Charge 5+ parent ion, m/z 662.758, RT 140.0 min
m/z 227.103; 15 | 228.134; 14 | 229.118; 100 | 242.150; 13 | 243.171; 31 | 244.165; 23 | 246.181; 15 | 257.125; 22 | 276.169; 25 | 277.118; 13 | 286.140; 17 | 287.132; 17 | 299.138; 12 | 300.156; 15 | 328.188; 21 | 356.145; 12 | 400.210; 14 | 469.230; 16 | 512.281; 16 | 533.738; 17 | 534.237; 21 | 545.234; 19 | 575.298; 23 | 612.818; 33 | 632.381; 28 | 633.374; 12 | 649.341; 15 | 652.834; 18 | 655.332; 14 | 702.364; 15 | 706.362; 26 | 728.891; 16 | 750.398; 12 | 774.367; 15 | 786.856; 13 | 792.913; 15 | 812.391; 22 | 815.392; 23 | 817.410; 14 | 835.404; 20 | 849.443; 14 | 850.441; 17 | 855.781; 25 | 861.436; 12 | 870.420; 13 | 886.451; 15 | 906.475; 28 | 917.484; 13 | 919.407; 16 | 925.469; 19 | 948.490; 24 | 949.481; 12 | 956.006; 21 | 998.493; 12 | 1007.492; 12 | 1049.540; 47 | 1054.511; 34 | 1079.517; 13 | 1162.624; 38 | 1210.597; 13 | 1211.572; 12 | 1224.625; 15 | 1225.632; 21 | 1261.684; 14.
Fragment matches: y2 = 246.181 | y4 = 512.281 | y5 = 649.341 | y6 = 706.362 | y7 = 835.404 | y8 = 948.490 | y9 = 1049.540 | y10 = 1162.624 | y11 = 1261.684 | y14^2 = 792.913 | y15^2 = 849.443 | y16^2 = 906.475 | y17^2 = 956.006 | y22^3 = 855.781 | b2 = 229.118 | b3 = 328.188 | y21-H2O^2 = 1225.632 | internal VAA = 242.150 | internal DVA = 286.140 | internal LEG = 300.156 | internal PEE = 356.145 | internal PEEL = 469.230 | internal PEELK[Carboxymethyl] = 655.332
Rank 1: LDVAAFKPEELK[Carboxymethyl]VNLEGHVLTIEGHHEVK
Match probability: 35%
Other contenders: LDVAAFK[Carboxymethyl]PEELKVNLEGHVLTIEGHHEVK, 35%
The peaks do not settle the modification site.

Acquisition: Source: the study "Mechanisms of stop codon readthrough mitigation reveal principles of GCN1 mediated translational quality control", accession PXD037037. The study covers Caenorhabditis elegans and Homo sapiens. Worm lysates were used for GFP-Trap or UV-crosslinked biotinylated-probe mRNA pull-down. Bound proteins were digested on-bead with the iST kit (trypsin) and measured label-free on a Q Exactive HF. For digestion, trypsin was used. For these measurements the instrument was Q Exactive HF and fragmentation was done by HCD.